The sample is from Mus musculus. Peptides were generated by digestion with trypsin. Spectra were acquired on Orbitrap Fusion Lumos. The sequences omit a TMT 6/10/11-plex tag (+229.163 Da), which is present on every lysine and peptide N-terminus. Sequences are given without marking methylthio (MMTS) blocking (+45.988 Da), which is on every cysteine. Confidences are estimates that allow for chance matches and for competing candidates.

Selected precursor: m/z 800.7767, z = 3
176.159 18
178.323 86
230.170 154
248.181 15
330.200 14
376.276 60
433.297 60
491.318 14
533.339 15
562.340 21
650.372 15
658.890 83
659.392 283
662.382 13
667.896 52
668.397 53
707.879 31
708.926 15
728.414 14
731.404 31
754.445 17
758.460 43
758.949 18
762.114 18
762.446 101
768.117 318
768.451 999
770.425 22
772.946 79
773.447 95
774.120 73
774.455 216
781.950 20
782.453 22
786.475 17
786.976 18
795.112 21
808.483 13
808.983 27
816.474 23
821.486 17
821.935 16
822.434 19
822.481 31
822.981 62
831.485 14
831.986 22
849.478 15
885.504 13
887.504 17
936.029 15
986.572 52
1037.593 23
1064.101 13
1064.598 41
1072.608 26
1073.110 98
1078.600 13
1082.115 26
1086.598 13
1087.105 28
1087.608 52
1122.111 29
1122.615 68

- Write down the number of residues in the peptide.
  Residue count: 14.

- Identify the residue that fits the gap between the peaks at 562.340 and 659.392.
  Between the peaks lies a gap of 97.052, matching proline (P), for which the residue mass is 97.053.

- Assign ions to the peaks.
  y1+ +K: 376.28
y2+ +G: 433.30
y3+ +E: 562.34
y4+ +P: 659.39
y4++: 330.20
y5+ +V: 758.46
y6+ +E: 887.50
y7+ +V: 986.57
y10++ +LKD: 786.48
b2+ +FR: 533.34
b3+ +E: 662.38
b7++: 707.88
b9++ +VE: 821.94
y12-H3PO4++: 885.50
b4-H3PO4+: 731.40
b7-H3PO4++: 658.89
b9-H3PO4++: 772.95
b10-H3PO4++: 822.48
p-H3PO4+++: 768.12
whole tag: 230.17
b9-H3PO4++ 13C: 773.45
y10++ 13C: 786.98
b9++ 13C: 822.43

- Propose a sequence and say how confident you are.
  1. FRES[Phospho]LKDVEVPEGK (secure)

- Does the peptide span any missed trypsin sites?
  2, on the C-terminal side of R2 and K6.

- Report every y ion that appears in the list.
  y1, y2, y3, y4, y5, y6, y7 and y10.

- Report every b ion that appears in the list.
  b2, b3, b7 and b9.